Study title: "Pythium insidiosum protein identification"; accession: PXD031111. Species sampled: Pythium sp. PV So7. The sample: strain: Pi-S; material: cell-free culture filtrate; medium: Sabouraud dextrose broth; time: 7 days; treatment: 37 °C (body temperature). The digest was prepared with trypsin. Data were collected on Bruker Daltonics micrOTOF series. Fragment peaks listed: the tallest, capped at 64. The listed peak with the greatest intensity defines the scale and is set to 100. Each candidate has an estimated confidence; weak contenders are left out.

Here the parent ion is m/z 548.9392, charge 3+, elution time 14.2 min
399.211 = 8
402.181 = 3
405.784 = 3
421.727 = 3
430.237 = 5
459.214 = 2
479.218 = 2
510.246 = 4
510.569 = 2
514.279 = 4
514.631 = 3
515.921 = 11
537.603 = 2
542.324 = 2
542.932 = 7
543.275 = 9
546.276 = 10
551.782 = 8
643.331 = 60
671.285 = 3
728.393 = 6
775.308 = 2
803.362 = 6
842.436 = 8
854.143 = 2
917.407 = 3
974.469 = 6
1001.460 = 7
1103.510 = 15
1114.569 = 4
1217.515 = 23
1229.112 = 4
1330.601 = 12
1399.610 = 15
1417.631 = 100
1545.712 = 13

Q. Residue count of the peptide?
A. It contains 14 residues.

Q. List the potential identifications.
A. VKSINADNC[Carbamidomethyl]PFSHR, 0.99

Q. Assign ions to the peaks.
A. y3 (399.21) | y4 (546.28) | y5 (643.33) | y6 (803.36) | y6++ (402.18) | y7 (917.41) | y7++ (459.21) | y10 (1217.52) | y11 (1330.60) | y12 (1417.63) | y13 (1545.71) | b5 (542.32) | b7 (728.39) | b8 (842.44) | b8++ (421.73) | y12-H2O (1399.61) | p-H2O+++ (542.93)

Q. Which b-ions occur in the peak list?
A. b5, b7 and b8.

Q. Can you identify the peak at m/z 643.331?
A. At m/z 643.331: y5, corresponding to the last 5 residues (PFSHR), charge 1+.

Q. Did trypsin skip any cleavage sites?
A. 1, located after K2.

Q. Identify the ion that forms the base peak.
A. The annotation at m/z 1417.631 is y12, which stands for the last 12 residues (SINADNCPFSHR), charge 1+.